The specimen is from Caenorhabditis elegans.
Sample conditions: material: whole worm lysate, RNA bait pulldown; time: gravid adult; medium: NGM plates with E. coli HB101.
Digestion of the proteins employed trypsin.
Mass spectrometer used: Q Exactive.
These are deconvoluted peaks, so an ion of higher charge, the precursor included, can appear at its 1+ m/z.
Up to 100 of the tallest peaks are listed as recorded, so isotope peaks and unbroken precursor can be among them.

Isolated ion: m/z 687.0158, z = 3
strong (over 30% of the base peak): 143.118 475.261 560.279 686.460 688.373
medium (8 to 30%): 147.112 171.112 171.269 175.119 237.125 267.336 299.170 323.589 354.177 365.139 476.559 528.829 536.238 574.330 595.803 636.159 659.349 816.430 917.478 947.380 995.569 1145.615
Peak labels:
175.119	y1
475.261	y5
574.330	y6
816.430	y8
917.478	y9
171.112	b2
299.170	b3
595.803	y11-H2O^2+
143.118	a2
354.177	internal QPQ
First choice: AVQPQQAQQYTQNVGGSVR
Match confidence: very likely, 90%
Modified residues: none
Monoisotopic mass: 2058.0243 Da
Precursor error: +0.6 ppm
Backbone bonds with an ion: 7 of 18
Precursor neutral mass: 2058.026 Da